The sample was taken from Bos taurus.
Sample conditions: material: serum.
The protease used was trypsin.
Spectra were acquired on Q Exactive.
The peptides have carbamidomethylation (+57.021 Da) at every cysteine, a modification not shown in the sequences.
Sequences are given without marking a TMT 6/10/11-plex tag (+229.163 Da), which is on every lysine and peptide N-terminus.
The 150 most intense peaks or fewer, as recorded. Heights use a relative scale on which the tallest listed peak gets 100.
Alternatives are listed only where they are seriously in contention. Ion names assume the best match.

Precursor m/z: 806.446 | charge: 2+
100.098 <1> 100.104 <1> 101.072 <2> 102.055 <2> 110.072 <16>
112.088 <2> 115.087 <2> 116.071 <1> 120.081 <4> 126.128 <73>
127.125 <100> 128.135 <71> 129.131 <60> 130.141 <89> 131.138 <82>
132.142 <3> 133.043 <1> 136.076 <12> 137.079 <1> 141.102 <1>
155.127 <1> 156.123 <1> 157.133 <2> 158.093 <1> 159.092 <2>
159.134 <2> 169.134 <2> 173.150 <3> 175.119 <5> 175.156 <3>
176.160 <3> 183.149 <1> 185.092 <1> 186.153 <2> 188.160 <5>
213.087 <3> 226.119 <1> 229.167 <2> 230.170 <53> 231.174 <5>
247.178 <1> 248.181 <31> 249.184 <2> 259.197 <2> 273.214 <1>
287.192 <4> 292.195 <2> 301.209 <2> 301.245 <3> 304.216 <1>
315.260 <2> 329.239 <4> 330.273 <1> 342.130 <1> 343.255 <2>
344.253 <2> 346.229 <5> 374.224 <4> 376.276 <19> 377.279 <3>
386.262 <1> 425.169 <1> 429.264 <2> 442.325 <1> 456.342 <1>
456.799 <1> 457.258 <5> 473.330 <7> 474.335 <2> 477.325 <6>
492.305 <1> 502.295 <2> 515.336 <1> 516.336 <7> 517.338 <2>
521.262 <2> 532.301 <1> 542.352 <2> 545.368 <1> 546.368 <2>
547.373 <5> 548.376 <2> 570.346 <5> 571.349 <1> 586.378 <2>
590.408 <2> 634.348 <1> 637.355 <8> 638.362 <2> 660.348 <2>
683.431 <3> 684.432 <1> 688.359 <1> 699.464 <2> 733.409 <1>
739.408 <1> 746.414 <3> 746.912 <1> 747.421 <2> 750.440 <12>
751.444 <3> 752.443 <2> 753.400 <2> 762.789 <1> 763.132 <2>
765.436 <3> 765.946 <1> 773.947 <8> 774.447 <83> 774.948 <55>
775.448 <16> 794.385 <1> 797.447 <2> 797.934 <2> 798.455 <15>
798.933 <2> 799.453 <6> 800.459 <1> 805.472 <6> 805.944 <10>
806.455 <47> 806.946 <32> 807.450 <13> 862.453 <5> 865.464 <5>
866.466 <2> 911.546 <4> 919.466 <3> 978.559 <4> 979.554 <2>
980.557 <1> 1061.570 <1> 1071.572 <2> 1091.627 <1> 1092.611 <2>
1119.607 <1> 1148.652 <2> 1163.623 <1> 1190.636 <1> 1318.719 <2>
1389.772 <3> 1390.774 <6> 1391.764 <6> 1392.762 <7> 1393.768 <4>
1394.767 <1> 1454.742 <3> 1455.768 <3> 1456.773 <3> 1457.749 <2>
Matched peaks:
y1+ +K 376.28
y2+ +T 477.33
y3+ +C 637.36
y4+ +I 750.44
y5+ +D 865.46
y6+ +L 978.56
y7+ +I 1091.63
b1+ +G 287.19
b2+ +S 374.22
b3+ +M(+15.99) 521.26
b4+ +I 634.35
b6+ +LD 862.45
y4-NH3+ 733.41
b3-CH4SO+ 457.26
b4-CH4SO+ 570.35
b5-CH4SO+ 683.43
b6-CH4SO+ 798.46
b7-CH4SO+ 911.55
b8-CH4SO+ 1071.57
a1+ 259.20
a2+ 346.23
precursor-CH4SO++ 774.45
precursor-H2O++ 797.45
precursor-NH3++ 797.93
imm C(cam) 133.04
intact tag 230.17
tag reporter 126.13
tag reporter 127.13
tag reporter 128.14
tag reporter 129.13
tag reporter 130.14
tag reporter 131.14
tag reporter isotope 132.14
intact tag isotope 231.17
y1+ isotope 377.28
b4-CH4SO+ isotope 571.35
y3+ isotope 638.36
b5-CH4SO+ isotope 684.43
y4+ isotope 751.44
y4+ 2nd isotope 752.44
precursor-CH4SO++ isotope 774.95
precursor-CH4SO++ 2nd isotope 775.45
b6-CH4SO+ isotope 799.45
b6-CH4SO+ 2nd isotope 800.46
y5+ isotope 866.47
y6+ isotope 979.55
y6+ 2nd isotope 980.56
Match: GSM(+15.99)ILDICTK [very high, 99%]
Elemental formula: C63[13C]8H124N14[15N]2O21S2 | Theoretical neutral mass: 1610.8777 Da | Intensity explained: 69% | Bonds covered: 9 of 9 | Source protein: Complement C3 (C3, Q2UVX4) | Organism: Bos taurus